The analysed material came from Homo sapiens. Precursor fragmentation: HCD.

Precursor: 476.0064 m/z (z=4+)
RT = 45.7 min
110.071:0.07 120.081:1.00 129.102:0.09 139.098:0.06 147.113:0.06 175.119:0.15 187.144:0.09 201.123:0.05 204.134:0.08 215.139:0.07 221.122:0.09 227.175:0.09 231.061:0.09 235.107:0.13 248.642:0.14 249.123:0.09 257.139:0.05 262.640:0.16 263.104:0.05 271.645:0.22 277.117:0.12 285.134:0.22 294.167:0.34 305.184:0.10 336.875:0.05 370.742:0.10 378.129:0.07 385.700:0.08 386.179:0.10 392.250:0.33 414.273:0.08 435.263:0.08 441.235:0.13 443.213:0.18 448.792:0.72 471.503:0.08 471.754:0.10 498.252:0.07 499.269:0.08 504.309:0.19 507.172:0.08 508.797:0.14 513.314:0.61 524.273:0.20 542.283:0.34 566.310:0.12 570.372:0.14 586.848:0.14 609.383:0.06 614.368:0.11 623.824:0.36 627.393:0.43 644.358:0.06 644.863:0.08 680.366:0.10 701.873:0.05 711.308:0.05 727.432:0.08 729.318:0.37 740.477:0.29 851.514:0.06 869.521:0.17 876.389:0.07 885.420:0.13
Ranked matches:
* RHFTIDDFEIGRPLGK [0.99]
Elemental formula: C86H133N25O24
Precursor mass error: +0.5 ppm
Explained intensity: 65%
Cleavages seen: 13 of 15
Organism: Homo sapiens
Neutral mass: 1899.996 Da
Residues whose order the peaks leave open: R1-H2, P13-L14
Fragment annotation: {"immonium H": 110.07, "immonium F": 120.08, "y1-H2O": 129.10, "y1": 147.11, "internal TI-CO": 187.14, "y2": 204.13, "internal TI": 215.14, "b3++": 221.12, "internal DD": 231.06, "internal DF-CO": 235.11, "internal FT": 249.12, "internal HF-CO": 257.14, "b4-H2O++": 262.64, "internal DF": 263.10, "b4++": 271.65, "internal FE": 277.12, "internal HF": 285.13, "b2": 294.17, "y7++": 370.74, "internal DDF": 378.13, "b6++": 385.70, "internal HFT": 386.18, "y4": 414.27, "y8++": 435.26, "b3": 441.24, "b7++": 443.21, "parent-H2O++++": 471.50, "parent-NH3++++": 471.75, "internal HFTI": 499.27, "internal DDFE": 507.17, "y9++": 508.80, "b4-H2O": 524.27, "b4": 542.28, "y10++": 566.31, "y5": 570.37, "y11++": 623.82, "y6": 627.39, "y12++": 680.37, "y7": 740.48, "y8-H2O": 851.51, "y8": 869.52, "b7": 885.42}